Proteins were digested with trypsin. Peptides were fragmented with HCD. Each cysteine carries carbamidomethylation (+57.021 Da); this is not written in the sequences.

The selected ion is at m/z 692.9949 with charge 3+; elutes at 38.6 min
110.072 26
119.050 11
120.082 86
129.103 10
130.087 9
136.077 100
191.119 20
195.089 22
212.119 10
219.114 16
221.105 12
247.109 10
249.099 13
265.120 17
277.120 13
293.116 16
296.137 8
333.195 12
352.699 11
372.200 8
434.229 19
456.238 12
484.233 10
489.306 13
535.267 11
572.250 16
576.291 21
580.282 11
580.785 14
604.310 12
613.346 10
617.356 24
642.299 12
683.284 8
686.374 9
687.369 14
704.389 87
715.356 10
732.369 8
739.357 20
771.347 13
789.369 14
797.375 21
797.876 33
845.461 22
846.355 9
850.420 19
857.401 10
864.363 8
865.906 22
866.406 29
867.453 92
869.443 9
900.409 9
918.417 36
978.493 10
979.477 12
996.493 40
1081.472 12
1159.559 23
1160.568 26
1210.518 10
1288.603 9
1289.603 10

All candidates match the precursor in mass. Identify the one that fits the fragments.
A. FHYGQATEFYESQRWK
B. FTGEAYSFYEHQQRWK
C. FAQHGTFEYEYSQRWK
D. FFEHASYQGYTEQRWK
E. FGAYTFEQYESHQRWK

C.

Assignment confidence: 0.99
Annotated peaks: imm(H) (110.07) | imm(F) (120.08) | y1-H2O (129.10) | y1-NH3 (130.09) | imm(Y) (136.08) | a2 (191.12) | int. HG (195.09) | b2 (219.11) | int. EY-CO (265.12) | int. FE (277.12) | int. EY (293.12) | int. HGT (296.14) | y2 (333.20) | y5 2+ (352.70) | int. SQR (372.20) | y6 2+ (434.23) | a4 (456.24) | b4 (484.23) | int. YSQR (535.27) | y8 2+ (580.28) | y8 2+ M+1 (580.79) | y4 (617.36) | b6 (642.30) | y5-H2O (686.37) | y5 (704.39) | b7 (789.37) | y12 2+ (797.38) | y12 2+ M+1 (797.88) | y6-NH3 (850.42) | y13 2+ (865.91) | y13 2+ M+1 (866.41) | y6 (867.45) | b8-H2O (900.41) | b8 (918.42) | y7-H2O (978.49) | y7-NH3 (979.48) | y7 (996.49) | b9 (1081.47) | y8 (1159.56) | y8 M+1 (1160.57) | b10 (1210.52) | y9 (1288.60) | y9 M+1 (1289.60)